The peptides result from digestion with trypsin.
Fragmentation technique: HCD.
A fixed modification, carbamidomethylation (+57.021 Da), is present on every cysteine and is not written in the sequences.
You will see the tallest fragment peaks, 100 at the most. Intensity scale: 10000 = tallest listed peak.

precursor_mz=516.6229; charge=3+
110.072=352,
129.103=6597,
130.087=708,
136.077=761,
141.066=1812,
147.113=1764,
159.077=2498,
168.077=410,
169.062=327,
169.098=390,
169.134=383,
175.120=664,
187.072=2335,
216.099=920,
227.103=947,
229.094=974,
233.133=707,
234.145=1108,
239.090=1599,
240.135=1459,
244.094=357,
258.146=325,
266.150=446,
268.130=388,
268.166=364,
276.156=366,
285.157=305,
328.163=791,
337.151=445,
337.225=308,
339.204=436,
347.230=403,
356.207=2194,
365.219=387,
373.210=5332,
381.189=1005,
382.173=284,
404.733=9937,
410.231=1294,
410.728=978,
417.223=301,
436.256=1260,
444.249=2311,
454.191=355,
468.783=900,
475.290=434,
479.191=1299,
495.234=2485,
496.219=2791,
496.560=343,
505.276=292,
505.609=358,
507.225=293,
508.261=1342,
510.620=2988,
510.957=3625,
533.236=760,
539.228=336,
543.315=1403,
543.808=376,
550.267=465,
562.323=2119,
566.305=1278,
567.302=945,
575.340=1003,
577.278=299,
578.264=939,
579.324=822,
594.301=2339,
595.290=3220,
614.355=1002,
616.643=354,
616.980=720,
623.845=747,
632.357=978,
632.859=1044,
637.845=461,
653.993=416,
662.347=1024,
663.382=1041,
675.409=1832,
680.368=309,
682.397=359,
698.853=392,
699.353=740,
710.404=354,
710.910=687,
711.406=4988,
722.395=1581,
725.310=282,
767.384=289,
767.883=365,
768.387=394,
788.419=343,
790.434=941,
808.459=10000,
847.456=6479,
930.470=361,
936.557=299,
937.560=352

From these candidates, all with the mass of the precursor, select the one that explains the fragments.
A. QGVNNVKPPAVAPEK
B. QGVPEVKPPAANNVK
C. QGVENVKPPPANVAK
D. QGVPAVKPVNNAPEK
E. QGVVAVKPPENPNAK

A, i.e. QGVNNVKPPAVAPEK. Matches (b and y ions) = 16 for A, 4 for B, 4 for C, 7 for D and 4 for E.

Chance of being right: 99%
Assignments:
ion	m/z
y_8+	808.459
y_8++	404.733
y_1-H2O+	129.103
y_3+	373.210
y_7+	711.406
precursor-H2O+++ isotope	510.957
b_6-NH3+	595.290
precursor-H2O+++	510.620
b_5-NH3+	496.219
b_5-H2O+	495.234
b_6-H2O+	594.301
y_4+	444.249
y_7++	356.207
y_1+	147.113
b_7-H2O+	722.395
y_5+	543.315
b_8-H2O++	410.231
int. PPAVA	436.256
y_12++ isotope	632.859
b_4-H2O+	381.189
y_11++	575.340
y_6+	614.355
y_12++	632.357
int. NN	229.094
int. PE	227.103
y_9++	468.783
b_12-H2O++	579.324
int. VNN	328.163
y_12-NH3++	623.845
y_1-NH3+	130.087
int. PPA	266.150
int. PAVA	339.204
b_2-H2O+	168.077
int. PA	169.098
b_3-NH3+	268.130
int. PPAV	365.219
b_11-H2O++	543.808
y_2+	276.156
int. PAV	268.166
y_14++	710.404
y_9+ isotope	937.560
b_2-NH3+	169.062
y_2-H2O+	258.146
b_3+	285.157
y_9+	936.557
b_4-NH3+	382.173